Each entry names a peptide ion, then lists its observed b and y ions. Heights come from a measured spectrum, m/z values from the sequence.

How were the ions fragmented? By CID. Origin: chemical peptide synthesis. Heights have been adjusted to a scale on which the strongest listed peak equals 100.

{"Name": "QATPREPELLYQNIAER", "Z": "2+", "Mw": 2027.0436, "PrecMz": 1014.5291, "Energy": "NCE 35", "peaks": [[488.283, 2, "y4"], [554.305, 2, "b5"], [683.347, 6, "b6"], [730.384, 3, "y6"], [780.400, 3, "b7"], [864.457, 14, "y14²⁺"], [893.448, 8, "y7"], [909.442, 8, "b8"], [914.981, 3, "y15²⁺"], [950.500, 6, "y16²⁺"], [1006.532, 100, "y8"], [1119.616, 14, "y9"], [1135.611, 5, "b10"], [1298.674, 5, "b11"], [1345.711, 29, "y11"], [1426.733, 3, "b12"], [1474.754, 8, "y12"], [1853.939, 6, "b16"]]}

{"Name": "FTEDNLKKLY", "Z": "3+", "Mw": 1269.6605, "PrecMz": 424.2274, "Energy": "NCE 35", "peaks": [[182.081, 1, "y1"], [249.123, 10, "b2"], [295.165, 1, "y2"], [389.745, 7, "y6²⁺"], [447.258, 7, "y7²⁺"], [511.779, 100, "y8²⁺"], [545.301, 3, "b9²⁺"], [551.355, 1, "y4"], [562.303, 85, "y9²⁺"]]}

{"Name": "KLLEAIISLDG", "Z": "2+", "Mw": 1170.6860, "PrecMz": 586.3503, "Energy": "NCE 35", "peaks": [[191.066, 13, "y2"], [304.150, 6, "y3"], [355.270, 5, "b3"], [391.182, 35, "y4"], [434.779, 5, "b8²⁺"], [484.313, 13, "b4"], [491.321, 16, "b9²⁺"], [504.266, 43, "y5"], [548.834, 92, "b10²⁺"], [555.350, 20, "b5"], [617.350, 13, "y6"], [668.434, 70, "b6"], [688.388, 6, "y7"], [781.518, 100, "b7"], [817.430, 6, "y8"], [868.550, 22, "b8"], [930.514, 1, "y9"], [981.634, 41, "b9"]]}

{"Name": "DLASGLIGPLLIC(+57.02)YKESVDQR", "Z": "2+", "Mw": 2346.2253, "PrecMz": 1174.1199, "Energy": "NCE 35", "peaks": [[418.204, 3, "y3"], [444.209, 2, "b5"], [517.273, 1, "y4"], [557.293, 11, "b6"], [604.305, 12, "y5"], [649.314, 1, "y10²⁺"], [670.377, 6, "b7"], [705.856, 2, "y11²⁺"], [727.398, 4, "b8"], [733.348, 12, "y6"], [810.924, 10, "y13²⁺"], [824.451, 1, "b9"], [839.435, 32, "y14²⁺"], [861.442, 10, "y7"], [895.977, 12, "y15²⁺"], [937.535, 4, "b10"], [952.519, 7, "y16²⁺"], [981.030, 11, "y17²⁺"], [1023.035, 1, "b19²⁺"], [1024.506, 29, "y8"], [1050.619, 8, "b11"], [1060.064, 14, "y19²⁺"], [1116.606, 38, "y20²⁺"], [1163.703, 2, "b12"], [1184.536, 30, "y9"], [1297.620, 35, "y10"], [1410.705, 19, "y11"], [1486.797, 2, "b14"], [1523.789, 2, "y12"], [1620.841, 48, "y13"], [1677.863, 100, "y14"], [1743.935, 7, "b16"], [1790.947, 17, "y15"], [1904.031, 2, "y16"], [1930.035, 4, "b18"], [1961.052, 1, "y17"]]}

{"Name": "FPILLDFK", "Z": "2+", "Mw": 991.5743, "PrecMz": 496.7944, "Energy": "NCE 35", "peaks": [[245.128, 10, "b2"], [294.181, 79, "y2"], [358.213, 8, "b3"], [374.734, 5, "y6²⁺"], [409.208, 8, "y3"], [471.297, 9, "b4"], [522.292, 12, "y4"], [584.381, 5, "b5"], [635.376, 23, "y5"], [699.408, 100, "b6"], [748.460, 45, "y6"], [845.513, 13, "y7"], [846.476, 8, "b7"]]}